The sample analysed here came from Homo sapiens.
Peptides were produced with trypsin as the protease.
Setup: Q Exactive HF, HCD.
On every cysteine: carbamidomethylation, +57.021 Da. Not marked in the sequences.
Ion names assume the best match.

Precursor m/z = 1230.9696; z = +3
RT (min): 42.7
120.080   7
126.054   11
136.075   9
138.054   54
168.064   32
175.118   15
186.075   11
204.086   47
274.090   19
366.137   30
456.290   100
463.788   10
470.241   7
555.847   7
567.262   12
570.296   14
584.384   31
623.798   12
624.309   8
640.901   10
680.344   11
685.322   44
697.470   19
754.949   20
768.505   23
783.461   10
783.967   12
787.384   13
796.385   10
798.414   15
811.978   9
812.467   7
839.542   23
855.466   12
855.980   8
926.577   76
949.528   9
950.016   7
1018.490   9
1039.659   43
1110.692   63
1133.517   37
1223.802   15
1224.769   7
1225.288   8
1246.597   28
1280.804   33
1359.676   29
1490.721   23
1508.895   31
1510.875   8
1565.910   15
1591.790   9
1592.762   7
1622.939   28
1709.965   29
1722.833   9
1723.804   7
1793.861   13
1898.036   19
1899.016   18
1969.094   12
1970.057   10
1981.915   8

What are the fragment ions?
| m/z | ion |
|---|---|
| 175.118 | y1 |
| 456.290 | y4 |
| 584.384 | y5 |
| 697.470 | y6 |
| 768.505 | y7 |
| 839.542 | y8 |
| 926.577 | y9 |
| 463.788 | y9 2+ |
| 1039.659 | y10 |
| 1110.692 | y11 |
| 555.847 | y11 2+ |
| 1280.804 | y13 |
| 640.901 | y13 2+ |
| 1508.895 | y15 |
| 754.949 | y15 2+ |
| 1565.910 | y16 |
| 783.461 | y16 2+ |
| 1622.939 | y17 |
| 811.978 | y17 2+ |
| 1709.965 | y18 |
| 1898.036 | y20 |
| 949.528 | y20 2+ |
| 1969.094 | y21 |
| 570.296 | b6 |
| 685.322 | b7 |
| 798.414 | b8 |
| 1018.490 | b10 |
| 1133.517 | b11 |
| 567.262 | b11 2+ |
| 1246.597 | b12 |
| 623.798 | b12 2+ |
| 1359.676 | b13 |
| 680.344 | b13 2+ |
| 1490.721 | b14 |
| 1591.790 | b15 |
| 796.385 | b15 2+ |
| 1722.833 | b16 |
| 1793.861 | b17 |
| 1981.915 | b19 |
| 787.384 | b15-H2O 2+ |
| 1225.288 | precursor-NH3 3+ |
| 470.241 | int PMGLA |
| 136.075 | Imm-Y |
| 783.967 | y16 2+ iso1 |

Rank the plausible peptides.
1. GRDGAIDLGYDLLMTMAGMSGGPMGLAISAALKPALR - 99%